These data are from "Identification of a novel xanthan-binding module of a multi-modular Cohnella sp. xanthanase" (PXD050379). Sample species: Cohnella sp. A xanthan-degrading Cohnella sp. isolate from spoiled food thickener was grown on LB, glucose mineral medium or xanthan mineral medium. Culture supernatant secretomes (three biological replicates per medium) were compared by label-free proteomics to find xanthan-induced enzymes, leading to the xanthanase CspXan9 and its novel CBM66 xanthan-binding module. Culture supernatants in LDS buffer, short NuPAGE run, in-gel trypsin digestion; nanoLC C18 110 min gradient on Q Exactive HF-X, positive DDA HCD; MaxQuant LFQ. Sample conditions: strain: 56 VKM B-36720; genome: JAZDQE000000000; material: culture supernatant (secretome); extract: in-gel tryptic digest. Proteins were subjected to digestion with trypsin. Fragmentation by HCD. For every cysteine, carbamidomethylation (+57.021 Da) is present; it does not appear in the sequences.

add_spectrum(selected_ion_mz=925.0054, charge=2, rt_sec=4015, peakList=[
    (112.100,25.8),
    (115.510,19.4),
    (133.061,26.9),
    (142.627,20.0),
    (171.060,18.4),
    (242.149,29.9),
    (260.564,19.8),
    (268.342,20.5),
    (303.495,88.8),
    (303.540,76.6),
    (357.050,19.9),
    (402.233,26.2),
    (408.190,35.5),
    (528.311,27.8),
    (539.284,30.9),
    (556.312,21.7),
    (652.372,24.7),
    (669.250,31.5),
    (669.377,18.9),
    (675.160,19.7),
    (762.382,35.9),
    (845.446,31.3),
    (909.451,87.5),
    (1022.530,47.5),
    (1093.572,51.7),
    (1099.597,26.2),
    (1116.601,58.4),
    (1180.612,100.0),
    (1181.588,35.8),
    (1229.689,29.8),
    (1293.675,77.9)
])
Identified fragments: 402.233 y4, 762.382 y8, 909.451 y9 +F, 1022.530 y10 +I, 1093.572 y11 +A, 1180.612 y12 +S, 1293.675 y13 +L, 242.149 b3 +LGA, 556.312 b6 +NSL, 845.446 y9-CH4SO, 1116.601 y12-CH4SO, 1229.689 y13-CH4SO, 539.284 b6-NH3, 652.372 b7-NH3, 528.311 a6
Candidate: LGANSLLSAIFGGM(ox)VTGPK [0.90]
Modifications: oxidation on M14
Chemical formula: C82H137N21O25S
Bonds covered: 8 of 18
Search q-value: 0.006
Precursor neutral mass: 1847.996 Da
Stretches of unproven order: L1-A3, N4-L6, G12-V15, T16-K19